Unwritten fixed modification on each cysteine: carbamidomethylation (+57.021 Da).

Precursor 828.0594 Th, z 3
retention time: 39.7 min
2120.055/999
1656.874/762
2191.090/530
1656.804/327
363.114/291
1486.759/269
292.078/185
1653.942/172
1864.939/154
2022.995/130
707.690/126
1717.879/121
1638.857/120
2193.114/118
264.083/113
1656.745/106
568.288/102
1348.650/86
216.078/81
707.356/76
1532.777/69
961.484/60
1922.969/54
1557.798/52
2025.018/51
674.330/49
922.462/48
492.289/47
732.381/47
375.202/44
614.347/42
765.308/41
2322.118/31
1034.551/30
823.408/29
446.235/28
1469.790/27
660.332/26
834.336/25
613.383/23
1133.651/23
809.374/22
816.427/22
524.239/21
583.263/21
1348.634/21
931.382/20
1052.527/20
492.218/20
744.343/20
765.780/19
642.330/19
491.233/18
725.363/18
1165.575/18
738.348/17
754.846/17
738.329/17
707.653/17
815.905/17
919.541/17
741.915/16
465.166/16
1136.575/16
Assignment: CMAPTGFSVAIPDGYEMQVRPR (very likely, 90%)
Modified residues: only the fixed ones
Theoretical neutral mass: 2481.1603 Da
Error: -1.6 ppm
Explained intensity: 49%
Bond coverage: 9 of 21
Source protein: Deoxyuridine 5'-triphosphate nucleotidohydrolase (dut, B8GVZ0)
Location: 54-75
Measured neutral mass: 2481.156 Da
Stretches of unproven order: S8-I11, P12-D13, G14-R22
Peak identities:
* 2120.055 = y19
* 2191.090 = y20
* 363.114 = b3
* 292.078 = b2
* 1864.939 = y16
* 2022.995 = y18
* 707.690 = y19³⁺+i
* 1717.879 = y15
* 264.083 = a2
* 568.288 = y9²⁺
* 707.356 = y19³⁺
* 961.484 = y17²⁺
* 674.330 = y11²⁺
* 765.308 = b7
* 2322.118 = y21
* 834.336 = b8-H2O

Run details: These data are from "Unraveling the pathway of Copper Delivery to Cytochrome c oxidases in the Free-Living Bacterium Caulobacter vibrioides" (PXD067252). The sample originates from Caulobacter vibrioides NA1000. Conditions of this sample: strain: NA1000; material: whole cells. The digest was prepared with trypsin. Tandem mass spectra were obtained on timsTOF Pro.